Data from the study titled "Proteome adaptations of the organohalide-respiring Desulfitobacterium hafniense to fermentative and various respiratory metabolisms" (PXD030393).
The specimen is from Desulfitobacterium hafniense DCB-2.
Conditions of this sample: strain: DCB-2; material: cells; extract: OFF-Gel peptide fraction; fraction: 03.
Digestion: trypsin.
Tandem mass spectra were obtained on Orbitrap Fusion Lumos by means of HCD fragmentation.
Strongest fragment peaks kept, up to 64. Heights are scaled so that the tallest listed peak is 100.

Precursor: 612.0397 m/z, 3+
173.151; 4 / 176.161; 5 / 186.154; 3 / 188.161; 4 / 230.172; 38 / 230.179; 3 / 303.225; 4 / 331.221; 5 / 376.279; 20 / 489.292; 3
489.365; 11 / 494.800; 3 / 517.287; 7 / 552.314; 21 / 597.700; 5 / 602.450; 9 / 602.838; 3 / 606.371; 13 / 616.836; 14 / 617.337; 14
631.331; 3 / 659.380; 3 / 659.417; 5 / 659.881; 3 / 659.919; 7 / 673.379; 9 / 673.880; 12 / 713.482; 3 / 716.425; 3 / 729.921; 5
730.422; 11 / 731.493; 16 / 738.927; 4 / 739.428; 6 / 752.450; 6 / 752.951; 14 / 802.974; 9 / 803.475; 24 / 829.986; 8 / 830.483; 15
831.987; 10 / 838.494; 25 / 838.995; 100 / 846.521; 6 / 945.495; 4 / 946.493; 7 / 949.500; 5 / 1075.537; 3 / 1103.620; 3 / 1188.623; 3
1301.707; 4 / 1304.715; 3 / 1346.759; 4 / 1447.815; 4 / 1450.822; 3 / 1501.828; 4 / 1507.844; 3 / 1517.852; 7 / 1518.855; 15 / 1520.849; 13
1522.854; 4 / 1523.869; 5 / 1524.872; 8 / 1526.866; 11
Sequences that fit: {"(tmt)-TGENK(tmt)DELLK(tmt)": "confident, 99%"}
PTMs: a TMT 6/10/11-plex tag on the N-terminus, a TMT 6/10/11-plex tag on K5 and a TMT 6/10/11-plex tag on K10 | Matched intensity: 39% | Bonds covered: 8 of 9 | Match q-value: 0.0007 | Observed mass: 1833.097 Da | Order not fixed by the main ion series: G2-E3
Assignments: [(376.279, "y1 +K(tmt)"), (489.365, "y2 +L"), (602.450, "y3 +L"), (731.493, "y4 +E"), (846.521, "y5 +D"), (659.417, "y7++ +NK(tmt)"), (752.450, "y9++ +GE"), (331.221, "b1 +(tmt)-T"), (517.287, "b3 +GE"), (631.331, "b4 +N"), (494.800, "b5++ +K(tmt)"), (1103.620, "b6 +D"), (552.314, "b6++"), (616.836, "b7++ +E"), (673.379, "b8++ +L"), (729.921, "b9++ +L"), (713.482, "y4-H2O"), (303.225, "a1"), (489.292, "a3"), (606.371, "p-NH3+++"), (230.172, "intact tag"), (617.337, "b7++ isotope"), (659.919, "y7++ isotope"), (673.880, "b8++ isotope")]